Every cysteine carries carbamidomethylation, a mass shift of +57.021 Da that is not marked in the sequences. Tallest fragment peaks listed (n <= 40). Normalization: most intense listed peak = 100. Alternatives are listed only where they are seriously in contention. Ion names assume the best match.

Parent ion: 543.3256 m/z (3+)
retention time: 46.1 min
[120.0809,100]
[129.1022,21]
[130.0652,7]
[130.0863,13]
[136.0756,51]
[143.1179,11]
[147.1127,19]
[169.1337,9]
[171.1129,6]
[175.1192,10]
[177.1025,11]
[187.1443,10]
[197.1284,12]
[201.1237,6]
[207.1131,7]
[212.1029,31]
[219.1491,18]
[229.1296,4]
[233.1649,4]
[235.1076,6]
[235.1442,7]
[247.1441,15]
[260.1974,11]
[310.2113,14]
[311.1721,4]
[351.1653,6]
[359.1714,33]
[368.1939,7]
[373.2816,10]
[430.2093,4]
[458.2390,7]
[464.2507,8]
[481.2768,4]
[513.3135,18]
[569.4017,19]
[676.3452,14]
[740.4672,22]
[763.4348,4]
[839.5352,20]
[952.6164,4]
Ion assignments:
- y1 +K, 147.1127
- y2 +L, 260.1974
- y3 +L, 373.2816
- y3^2, 187.1443
- y5 +PV, 569.4017
- y7 +GN, 740.4672
- y8 +V, 839.5352
- y9 +I, 952.6164
- b2 +VF, 247.1441
- b6, 676.3452
- y1-H2O, 129.1022
- y1-NH3, 130.0863
- a2, 219.1491
- PV-CO internal, 169.1337
- PV internal, 197.1284
- PN internal, 212.1029
- PVL internal, 310.2113
- NPV internal, 311.1721
- PNF internal, 359.1714
- VGNP internal, 368.1939
- FAPN internal, 430.2093
- imm F, 120.0809
Plausible peptides:
- VFAPNFIVGNPVLLK (99%)
Modifications: none
Elemental formula: C80H126N18O18
Monoisotopic mass: 1626.9497 Da
Mass error: +3.2 ppm
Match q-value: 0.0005
Observed mass: 1626.955 Da

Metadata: The peptides come from proteins digested with trypsin. Instrument: Q Exactive; fragmentation: HCD.